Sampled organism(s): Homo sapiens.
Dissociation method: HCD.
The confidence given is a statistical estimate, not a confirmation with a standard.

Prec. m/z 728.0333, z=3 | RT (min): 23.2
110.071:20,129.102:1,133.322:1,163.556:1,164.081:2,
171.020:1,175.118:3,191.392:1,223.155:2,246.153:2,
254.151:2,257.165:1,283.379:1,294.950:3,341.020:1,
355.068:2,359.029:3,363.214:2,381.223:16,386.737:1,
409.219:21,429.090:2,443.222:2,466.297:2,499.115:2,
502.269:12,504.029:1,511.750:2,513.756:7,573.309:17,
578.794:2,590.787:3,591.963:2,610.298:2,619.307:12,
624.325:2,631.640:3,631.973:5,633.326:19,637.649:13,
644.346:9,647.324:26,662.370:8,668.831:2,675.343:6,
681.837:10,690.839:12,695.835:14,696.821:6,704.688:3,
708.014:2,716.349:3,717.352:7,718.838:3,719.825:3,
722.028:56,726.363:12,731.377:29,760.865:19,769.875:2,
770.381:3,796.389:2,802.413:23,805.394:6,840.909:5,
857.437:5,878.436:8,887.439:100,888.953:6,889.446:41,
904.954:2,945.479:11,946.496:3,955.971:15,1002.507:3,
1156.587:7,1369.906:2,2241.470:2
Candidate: ASLHPRPGEGPGHSASAAGAQAR (very high, 99%)
PTMs: none; Elemental formula: C90H144N34O30; Calculated monoisotopic mass: 2181.0788 Da; Error: -0.3 ppm; Protein's organism: Homo sapiens; Observed mass: 2181.078 Da
Labelled peaks:
- 887.439: y19 2+
- 722.028: prec-H2O 3+
- 889.446: y10
- 731.377: y8
- 647.324: b13 2+
- 802.413: y9
- 409.219: b4
- 110.071: immonium H
- 760.865: y17 2+
- 573.309: y6
- 381.223: a4
- 955.971: y20 2+
- 637.649: y20 3+
- 502.269: y5
- 690.839: b14 2+
- 619.307: y14 2+
- 726.363: b15 2+
- 945.479: b9
- 681.837: b14-H2O 2+
- 644.346: y7
- 878.436: y19-H2O 2+
- 662.370: b6
- 1156.587: b12
- 717.352: b15-H2O 2+
- 513.756: y11 2+
- 805.394: b17 2+
- 675.343: y21 3+
- 840.909: b18 2+
- 1002.507: b10
- 175.118: y1
- 590.787: y13 2+
- 770.381: b16 2+ iso1
- 796.389: b17-H2O 2+
- 769.875: b16 2+
- 578.794: b12 2+
- 254.151: b3-H2O
- 610.298: y14-H2O 2+
- 246.153: y2